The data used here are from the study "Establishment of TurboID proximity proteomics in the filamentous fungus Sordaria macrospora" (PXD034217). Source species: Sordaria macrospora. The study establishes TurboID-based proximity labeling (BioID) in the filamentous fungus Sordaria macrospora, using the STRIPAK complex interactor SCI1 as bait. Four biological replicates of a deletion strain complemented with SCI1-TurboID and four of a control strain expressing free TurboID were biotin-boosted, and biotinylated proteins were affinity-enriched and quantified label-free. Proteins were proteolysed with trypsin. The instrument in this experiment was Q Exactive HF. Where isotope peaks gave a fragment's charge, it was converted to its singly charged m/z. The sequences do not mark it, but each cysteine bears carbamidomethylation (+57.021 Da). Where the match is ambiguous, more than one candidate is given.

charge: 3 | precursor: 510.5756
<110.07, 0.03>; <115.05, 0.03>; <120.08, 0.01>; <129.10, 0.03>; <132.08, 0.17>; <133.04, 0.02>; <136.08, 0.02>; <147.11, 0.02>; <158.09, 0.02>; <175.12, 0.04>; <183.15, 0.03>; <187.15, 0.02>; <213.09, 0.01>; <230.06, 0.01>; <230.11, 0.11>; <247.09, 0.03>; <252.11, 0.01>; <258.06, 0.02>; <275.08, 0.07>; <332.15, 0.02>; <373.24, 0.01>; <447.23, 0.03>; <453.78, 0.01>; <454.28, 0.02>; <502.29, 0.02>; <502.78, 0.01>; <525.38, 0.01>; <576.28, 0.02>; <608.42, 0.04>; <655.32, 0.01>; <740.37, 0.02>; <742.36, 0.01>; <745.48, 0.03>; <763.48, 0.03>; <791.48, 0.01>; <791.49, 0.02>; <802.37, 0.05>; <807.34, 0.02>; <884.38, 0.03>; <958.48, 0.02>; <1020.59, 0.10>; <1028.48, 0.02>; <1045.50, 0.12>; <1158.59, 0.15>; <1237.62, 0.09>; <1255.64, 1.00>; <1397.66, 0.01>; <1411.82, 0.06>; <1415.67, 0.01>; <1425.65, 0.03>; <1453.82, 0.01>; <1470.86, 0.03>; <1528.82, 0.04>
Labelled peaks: 175.12 y1; 447.23 y4; 576.28 y5; 802.37 y7; 958.48 y8; 1045.50 y9; 1158.59 y10; 1255.64 y11; 1415.67 y12; 275.08 b2; 158.09 y1-NH3; 1028.48 y9-NH3; 1237.62 y11-H2O; 1397.66 y12-H2O; 258.06 b2-NH3; 247.09 a2; 454.28 int(PLSR); 133.04 imm. C(cam)
Proposed peptide: NCPLSRPEEGQSR - confident
Modified residues: only the fixed ones
Theoretical neutral mass: 1528.7052 Da
Mass error: -0.2 ppm
Explained intensity: 62%
Backbone bonds with an ion: 9 of 12
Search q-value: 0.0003
Protein: phosphoinositide 5-phosphatase (SMACR_04575, A0A8S9A3I8)